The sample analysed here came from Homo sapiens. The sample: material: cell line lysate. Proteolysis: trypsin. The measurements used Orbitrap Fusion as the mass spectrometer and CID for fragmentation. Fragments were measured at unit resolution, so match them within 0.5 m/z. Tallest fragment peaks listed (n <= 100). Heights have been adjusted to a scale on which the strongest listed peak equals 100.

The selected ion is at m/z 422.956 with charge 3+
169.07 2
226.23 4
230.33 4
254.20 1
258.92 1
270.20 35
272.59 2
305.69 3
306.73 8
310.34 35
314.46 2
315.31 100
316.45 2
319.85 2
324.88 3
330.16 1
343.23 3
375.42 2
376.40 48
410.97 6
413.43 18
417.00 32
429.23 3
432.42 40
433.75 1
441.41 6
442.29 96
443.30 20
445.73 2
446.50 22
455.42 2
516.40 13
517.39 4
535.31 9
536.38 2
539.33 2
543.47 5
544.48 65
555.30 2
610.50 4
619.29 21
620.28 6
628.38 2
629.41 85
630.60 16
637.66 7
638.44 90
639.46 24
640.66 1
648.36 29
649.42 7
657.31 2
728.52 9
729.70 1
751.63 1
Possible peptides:
- [TMT6plex]-LVPVLS[Dehydrated]AK[TMT6plex] (90%)
Mods: a TMT 6/10/11-plex tag on the N-terminus, dehydration on S6 and a TMT 6/10/11-plex tag on K8 | Theoretical neutral mass: 1265.8477 Da | Source protein: Transaldolase (TALDO1, P37837) | Protein positions: 270-277 | Organism: Homo sapiens
Fragment assignments: 516.40 = y3 +S[Dehydrated]AK[TMT6plex]; 629.41 = y4 +L; 728.52 = y5 +V; 413.43 = y6^2 +P; 343.23 = b1 +[TMT6plex]-L; 442.29 = b2 +V; 638.44 = b4 +PV; 319.85 = b4^2; 410.97 = b6^2 +LS[Dehydrated]; 446.50 = b7^2 +A; 315.31 = a1 or y4^2; 376.40 = b5^2 or y1; 417.00 = prec-H2O^3; 443.30 = b2 iso1; 517.39 = y3 iso1; 630.60 = y4 iso1; 639.46 = b4 iso1; 729.70 = y5 iso1